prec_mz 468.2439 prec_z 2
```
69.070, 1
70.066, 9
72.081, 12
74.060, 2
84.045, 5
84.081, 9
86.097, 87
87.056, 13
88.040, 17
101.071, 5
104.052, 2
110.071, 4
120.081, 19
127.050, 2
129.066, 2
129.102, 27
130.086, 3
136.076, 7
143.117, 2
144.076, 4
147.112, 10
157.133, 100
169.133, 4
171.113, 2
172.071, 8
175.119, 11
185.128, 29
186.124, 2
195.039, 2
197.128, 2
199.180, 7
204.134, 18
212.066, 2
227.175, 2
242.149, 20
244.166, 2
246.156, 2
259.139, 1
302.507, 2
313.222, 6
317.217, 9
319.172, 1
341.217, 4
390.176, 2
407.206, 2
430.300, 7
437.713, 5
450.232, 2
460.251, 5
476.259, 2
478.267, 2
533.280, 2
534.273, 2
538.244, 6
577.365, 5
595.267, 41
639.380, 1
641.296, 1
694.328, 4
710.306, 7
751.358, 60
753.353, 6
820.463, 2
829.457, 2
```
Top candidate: AIGVGMMTR
How sure: 99%
Alternative assignments: none
Theoretical neutral mass: 934.4728 Da
Mass error: +0.4 ppm
Backbone bonds with an ion: 6 of 8
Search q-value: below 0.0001
Protein match: Fatty acid-binding protein, muscle (100120312, A0A7M7G8K8)
Residues: 23-31
Organism: Nasonia vitripennis
Observed mass: 934.473 Da
Peak assignments:
157.133 a(2)
86.097 imm L/I
751.358 y(7)
595.267 y(5)
185.128 b(2)
242.149 b(3)
72.081 imm V
175.119 y(1)
313.222 a(4)
538.244 y(4)
694.328 y(6)
341.217 b(4)
104.052 imm M
407.206 y(3)
171.113 int(IG)
143.117 int(IG-CO)
390.176 y(3)-NH3
74.060 imm T
259.139 y(2)-NH3

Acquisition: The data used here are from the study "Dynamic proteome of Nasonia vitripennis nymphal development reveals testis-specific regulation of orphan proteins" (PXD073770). The sample analysed here came from Nasonia vitripennis. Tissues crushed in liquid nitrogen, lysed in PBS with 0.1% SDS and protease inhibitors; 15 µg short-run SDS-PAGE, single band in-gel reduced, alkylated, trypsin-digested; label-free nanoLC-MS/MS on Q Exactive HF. The peptides come from proteins digested with trypsin. Run on Q Exactive HF.